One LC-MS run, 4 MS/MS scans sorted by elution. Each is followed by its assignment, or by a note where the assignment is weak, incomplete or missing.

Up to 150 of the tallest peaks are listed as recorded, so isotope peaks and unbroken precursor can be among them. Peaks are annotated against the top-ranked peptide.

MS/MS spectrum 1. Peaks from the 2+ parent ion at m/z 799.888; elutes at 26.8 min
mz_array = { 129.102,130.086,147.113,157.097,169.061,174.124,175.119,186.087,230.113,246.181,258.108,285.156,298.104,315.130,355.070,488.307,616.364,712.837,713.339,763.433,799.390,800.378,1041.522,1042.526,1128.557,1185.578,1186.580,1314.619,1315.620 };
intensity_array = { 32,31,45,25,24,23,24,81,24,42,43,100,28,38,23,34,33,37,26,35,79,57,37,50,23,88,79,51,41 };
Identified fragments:
y1 +K: 147.11
y2 +V: 246.18
y4 +EL: 488.31
y5 +Q: 616.36
y6 +F: 763.43
y8 +DY: 1041.52
y9 +S: 1128.56
y10 +G: 1185.58
y11 +E: 1314.62
b2 +VG: 157.10
b3 +Q: 285.16
y1-NH3: 130.09
y12-H2O++: 712.84
a2: 129.10
internal-GQ: 186.09
internal-QE-CO: 230.11
internal-QE: 258.11
internal-GQE: 315.13
y12-H2O++ M+1: 713.34
y10 M+1: 1186.58
y11 M+1: 1315.62
Hits:
* VGQEGSDYFQELVK, probability 99%
Elemental formula: C71H107N17O25

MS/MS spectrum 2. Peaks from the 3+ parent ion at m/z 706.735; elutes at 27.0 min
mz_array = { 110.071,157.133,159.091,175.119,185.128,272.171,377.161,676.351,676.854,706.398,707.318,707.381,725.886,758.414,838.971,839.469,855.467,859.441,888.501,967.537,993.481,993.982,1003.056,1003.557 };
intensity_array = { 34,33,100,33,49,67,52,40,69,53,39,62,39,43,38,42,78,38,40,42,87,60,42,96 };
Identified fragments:
y1 +R: 175.12
y2 +P: 272.17
y11++: 676.35
y12++ +V: 725.89
y14++ +LL: 838.97
y15++ +V: 888.50
y17++ +GT: 967.54
y18++ +A: 1003.06
b2 +LA: 185.13
a2: 157.13
imm. H: 110.07
y14++ M+1: 839.47
y18++ M+1: 1003.56
Hits:
* LAGTVLLVHETLDQVKEPR, probability 90%
Elemental formula: C94H160N26O29

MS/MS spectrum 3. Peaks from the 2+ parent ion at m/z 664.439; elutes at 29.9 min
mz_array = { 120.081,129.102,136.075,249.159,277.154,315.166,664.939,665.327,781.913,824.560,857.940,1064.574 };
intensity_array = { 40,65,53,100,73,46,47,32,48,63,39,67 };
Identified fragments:
y7: 824.56
b2 +IY: 277.15
y1-H2O: 129.10
a2: 249.16
imm. Y: 136.08
Hits:
* IYVKPLLQLIK, probability 60%

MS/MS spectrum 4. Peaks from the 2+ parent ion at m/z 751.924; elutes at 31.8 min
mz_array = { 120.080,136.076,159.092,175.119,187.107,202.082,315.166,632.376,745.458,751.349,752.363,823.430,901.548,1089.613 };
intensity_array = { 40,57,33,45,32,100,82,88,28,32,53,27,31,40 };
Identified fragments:
y5: 632.38
y6 +L: 745.46
y8 +GV: 901.55
y10 +GM: 1089.61
b2 +SN: 202.08
b3 +L: 315.17
imm. F: 120.08
Hits:
* SNLVGMGVLPLQFK, probability 90%
Elemental formula: C69H115N17O18S

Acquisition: Conditions of this sample: material: biological traces on historical clothing; extract: SDS-PAGE single band, trypsin digest. Proteins were digested with trypsin. Data were collected on Orbitrap Astral.